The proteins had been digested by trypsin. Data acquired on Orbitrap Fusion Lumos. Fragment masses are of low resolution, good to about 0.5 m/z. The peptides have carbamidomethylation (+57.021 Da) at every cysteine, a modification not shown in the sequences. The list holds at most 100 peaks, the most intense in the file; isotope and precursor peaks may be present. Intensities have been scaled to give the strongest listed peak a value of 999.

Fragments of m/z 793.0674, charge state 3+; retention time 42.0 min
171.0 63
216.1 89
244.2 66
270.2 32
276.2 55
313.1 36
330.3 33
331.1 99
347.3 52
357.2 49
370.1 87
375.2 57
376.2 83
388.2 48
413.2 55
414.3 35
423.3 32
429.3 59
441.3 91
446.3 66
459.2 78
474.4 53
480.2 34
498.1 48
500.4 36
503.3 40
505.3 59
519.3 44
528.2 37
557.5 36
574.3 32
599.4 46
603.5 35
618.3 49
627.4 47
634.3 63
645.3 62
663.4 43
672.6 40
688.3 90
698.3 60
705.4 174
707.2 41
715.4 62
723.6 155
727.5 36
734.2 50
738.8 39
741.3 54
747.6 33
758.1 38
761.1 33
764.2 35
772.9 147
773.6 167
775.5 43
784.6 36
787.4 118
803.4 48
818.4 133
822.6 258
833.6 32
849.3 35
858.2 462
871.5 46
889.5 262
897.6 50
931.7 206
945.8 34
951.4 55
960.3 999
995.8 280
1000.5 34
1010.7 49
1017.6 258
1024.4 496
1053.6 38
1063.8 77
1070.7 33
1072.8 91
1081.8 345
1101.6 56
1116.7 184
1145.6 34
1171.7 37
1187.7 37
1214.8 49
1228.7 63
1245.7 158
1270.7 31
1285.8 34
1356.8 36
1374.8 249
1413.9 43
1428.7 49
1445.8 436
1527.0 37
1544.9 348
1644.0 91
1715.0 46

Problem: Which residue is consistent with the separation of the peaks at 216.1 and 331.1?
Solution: Observed 115.0, residue mass 115.0, matched to aspartate (D).

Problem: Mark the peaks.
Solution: 376.2 = y3, 505.3 = y4, 634.3 = y5, 705.4 = y6, 818.4 = y7, 889.5 = y8, 1017.6 = y9, 1116.7 = y10, 1245.7 = y11, 1374.8 = y12, 1445.8 = y13, 723.6 = y13++, 1544.9 = y14, 772.9 = y14++, 1644.0 = y15, 822.6 = y15++, 1715.0 = y16, 858.2 = y16++, 931.7 = y17++, 960.3 = y18++, 995.8 = y19++, 1024.4 = y20++, 1081.8 = y21++, 1145.6 = y23++, 216.1 = b3, 331.1 = b4, 388.2 = b5, 459.2 = b6, 663.4 = b8, 833.6 = b10, 871.5 = y8-H2O, 1072.8 = y21-H2O++, 313.1 = b4-H2O, 370.1 = b5-H2O, 441.3 = b6-H2O, 645.3 = b8-H2O, 688.3 = y12++ or y6-NH3, 787.4 = parent-H2O+++

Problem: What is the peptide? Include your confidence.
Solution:
1. SGADGAGFAVVAEEVKALAEETQK: 99%

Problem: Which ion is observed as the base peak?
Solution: Ion: y18++. m/z: 960.3. Corresponds to the last 18 residues (GFAVVAEEVKALAEETQK), charge 2+.

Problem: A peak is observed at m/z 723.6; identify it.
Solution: The annotation at m/z 723.6 is y13++, which stands for the last 13 residues (AEEVKALAEETQK), charge 2+.

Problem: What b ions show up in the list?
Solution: b3, b4, b5, b6, b8 and b10.

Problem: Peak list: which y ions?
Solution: y3, y4, y5, y6, y7, y8, y9, y10, y11, y12, y13, y14, y15, y16, y17, y18, y19, y20, y21 and y23.